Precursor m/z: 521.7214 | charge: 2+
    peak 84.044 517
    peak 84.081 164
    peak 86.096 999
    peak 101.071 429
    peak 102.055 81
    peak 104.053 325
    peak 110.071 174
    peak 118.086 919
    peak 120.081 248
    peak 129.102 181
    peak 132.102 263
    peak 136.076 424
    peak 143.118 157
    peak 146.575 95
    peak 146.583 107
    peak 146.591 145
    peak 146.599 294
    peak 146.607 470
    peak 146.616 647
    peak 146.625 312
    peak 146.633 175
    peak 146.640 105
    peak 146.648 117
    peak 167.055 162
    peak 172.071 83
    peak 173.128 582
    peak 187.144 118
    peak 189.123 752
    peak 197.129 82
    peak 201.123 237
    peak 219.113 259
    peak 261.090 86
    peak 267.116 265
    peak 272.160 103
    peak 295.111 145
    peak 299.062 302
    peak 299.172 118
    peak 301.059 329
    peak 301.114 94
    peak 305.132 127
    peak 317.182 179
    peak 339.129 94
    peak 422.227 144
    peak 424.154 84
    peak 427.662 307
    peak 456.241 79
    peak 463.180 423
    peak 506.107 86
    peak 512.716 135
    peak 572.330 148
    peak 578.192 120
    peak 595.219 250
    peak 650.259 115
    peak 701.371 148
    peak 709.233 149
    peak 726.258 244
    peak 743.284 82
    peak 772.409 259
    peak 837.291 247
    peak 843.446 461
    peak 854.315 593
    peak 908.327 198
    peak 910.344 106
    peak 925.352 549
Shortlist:
1. YMENGMQAV | almost certain
PTMs: none | Formula: C43H67N11O15S2 | Calculated mass: 1041.4260 Da | Matched intensity: 42% | Bond coverage: 6 of 8 | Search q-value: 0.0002 | Protein match: E3 SUMO-protein ligase CBX4 (CBX4, O00257) | Protein's organism: Homo sapiens | Precursor neutral mass: 1041.428 Da | Order taken from the database: Y1-M2, N4-G5
Explained peaks: 84.044 imm(E-H2O) | 101.071 imm(Q) | 102.055 imm(E) | 104.053 imm(M) | 118.086 y1+ | 136.076 imm(Y) | 189.123 y2+ | 267.116 a2+ | 295.111 b2+ | 299.172 y3-H2O+ | 301.114 internal ENG | 317.182 y3+ | 424.154 b3+ | 512.716 p-H2O++ | 578.192 b5-NH3+ | 595.219 b5+ | 709.233 b6-NH3+ | 726.258 b6+ | 837.291 b7-NH3+ | 854.315 b7+ | 908.327 b8-NH3+ | 925.352 b8+
Probably co-isolated: SLAAEFRHL (2+, m/z 522.29): 132.102 y1+ | 201.123 b2+ | 272.160 b3+ | 572.330 y4+ | 701.371 y5+ | 772.409 y6+ | 843.446 y7+

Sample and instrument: The biological material was derived from Homo sapiens. Recorded for this sample: run type: fraction series; strain: SK-N-MC expressing HLA-A*02:01; material: cells; health: Ewing sarcoma; treatment: interferon gamma; dose: 100 IU/mL; time: 24 h; extract: HLA class I peptides (bb7.2 immunoprecipitation); fraction: 4. Digestion: none; peptides measured without protease treatment. The instrument in this experiment was Orbitrap Fusion; ions were fragmented by HCD.